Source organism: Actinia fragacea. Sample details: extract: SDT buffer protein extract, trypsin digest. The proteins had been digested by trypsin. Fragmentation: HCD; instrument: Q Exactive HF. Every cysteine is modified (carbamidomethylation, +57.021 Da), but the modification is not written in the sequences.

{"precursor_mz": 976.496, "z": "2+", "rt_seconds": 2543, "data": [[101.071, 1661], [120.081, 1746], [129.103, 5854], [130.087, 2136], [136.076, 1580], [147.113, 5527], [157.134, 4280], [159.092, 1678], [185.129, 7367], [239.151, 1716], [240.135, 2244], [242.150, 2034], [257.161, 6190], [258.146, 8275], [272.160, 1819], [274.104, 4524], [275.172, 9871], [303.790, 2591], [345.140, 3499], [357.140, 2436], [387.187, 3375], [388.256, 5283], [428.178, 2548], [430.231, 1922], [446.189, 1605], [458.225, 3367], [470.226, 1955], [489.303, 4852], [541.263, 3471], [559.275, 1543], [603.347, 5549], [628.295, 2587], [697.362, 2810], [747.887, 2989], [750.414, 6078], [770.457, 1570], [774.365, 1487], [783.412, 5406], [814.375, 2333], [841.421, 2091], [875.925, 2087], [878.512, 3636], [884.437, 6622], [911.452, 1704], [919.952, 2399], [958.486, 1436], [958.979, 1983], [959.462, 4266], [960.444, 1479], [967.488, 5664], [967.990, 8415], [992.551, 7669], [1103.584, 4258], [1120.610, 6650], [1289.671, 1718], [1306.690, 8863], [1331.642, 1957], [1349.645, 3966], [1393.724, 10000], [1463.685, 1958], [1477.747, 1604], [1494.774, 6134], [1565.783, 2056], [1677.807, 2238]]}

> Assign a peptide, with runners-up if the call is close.
LASDATSWQNKFNTLQK
Conf.: 99%

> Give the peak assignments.
147.113: y1 | 275.172: y2 | 388.256: y3 | 489.303: y4 | 603.347: y5 | 750.414: y6 | 878.512: y7 | 992.551: y8 | 1120.610: y9 | 1306.690: y10 | 1393.724: y11 | 697.362: y11++ | 1494.774: y12 | 747.887: y12++ | 783.412: y13++ | 884.437: y15++ | 919.952: y16++ | 185.129: b2 | 272.160: b3 | 387.187: b4 | 458.225: b5 | 559.275: b6 | 960.444: b9 | 1349.645: b12 | 1463.685: b13 | 1677.807: b15 | 129.103: y1-H2O | 130.087: y1-NH3 | 257.161: y2-H2O | 258.146: y2-NH3 | 1103.584: y9-NH3 | 1289.671: y10-NH3 | 1477.747: y12-NH3 | 875.925: y15-NH3++ | 911.452: y16-NH3++ | 541.263: b6-H2O | 628.295: b7-H2O | 814.375: b8-H2O | 1331.642: b12-H2O | 774.365: b14-NH3++ | 157.134: a2 | 430.231: a5 | 967.488: p-H2O++ | 967.990: p-NH3++ | 242.150: internal LQ | 274.104: internal ASD | 345.140: internal ASDA | 101.071: Imm-Q | 120.081: Imm-F | 159.092: Imm-W

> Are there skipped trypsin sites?
Yes, 1: after K11.

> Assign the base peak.
m/z: 1393.724 | Ion: y11 | Description: the last 11 residues (SWQNKFNTLQK), charge 1+

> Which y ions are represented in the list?
y1, y2, y3, y4, y5, y6, y7, y8, y9, y10, y11, y12, y13, y15 and y16.

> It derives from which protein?
Major antigen-like (LOC116302485, A0A6P8ILG1, Actinia tenebrosa), residues 2422 to 2438.